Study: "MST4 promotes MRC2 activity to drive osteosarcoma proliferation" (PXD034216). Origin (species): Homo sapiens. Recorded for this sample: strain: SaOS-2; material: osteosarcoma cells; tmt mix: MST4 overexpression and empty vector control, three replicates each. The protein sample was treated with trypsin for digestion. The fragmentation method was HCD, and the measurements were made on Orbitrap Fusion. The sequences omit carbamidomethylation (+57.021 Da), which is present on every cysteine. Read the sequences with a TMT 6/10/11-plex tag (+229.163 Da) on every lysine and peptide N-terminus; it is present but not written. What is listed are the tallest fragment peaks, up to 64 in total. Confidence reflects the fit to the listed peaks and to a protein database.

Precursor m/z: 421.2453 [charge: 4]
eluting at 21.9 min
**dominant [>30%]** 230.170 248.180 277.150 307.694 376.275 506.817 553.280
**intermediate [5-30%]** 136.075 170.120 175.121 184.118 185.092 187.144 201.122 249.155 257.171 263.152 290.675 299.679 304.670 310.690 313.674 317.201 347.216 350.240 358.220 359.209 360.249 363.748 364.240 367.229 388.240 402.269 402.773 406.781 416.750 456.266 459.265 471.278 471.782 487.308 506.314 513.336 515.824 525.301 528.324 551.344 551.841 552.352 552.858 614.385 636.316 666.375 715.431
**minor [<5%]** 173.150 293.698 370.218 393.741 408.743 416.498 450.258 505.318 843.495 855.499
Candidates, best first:
* HADIVTTTTHK (very high)
PTMs: only the fixed ones | Formula: C68[13C]8H126N18[15N]2O22 | Explained intensity: 35% | Bond coverage: 9 of 10 | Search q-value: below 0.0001 | From protein: Serine hydroxymethyltransferase, mitochondrial (SHMT2, P34897) | Neutral mass: 1680.952 Da | Residues the ladder does not order: A2-D3
Fragment ions: y1 376.275, y2 513.336, y2 2+ 257.171, y3 614.385, y3 2+ 307.694, y4 715.431, y4 2+ 358.220, y5 2+ 408.743, y6 2+ 459.265, b1 367.229, b1 2+ 184.118, b3 2+ 277.150, b4 666.375, y6-H2O 2+ 450.258, a3 525.301, tag ion 230.170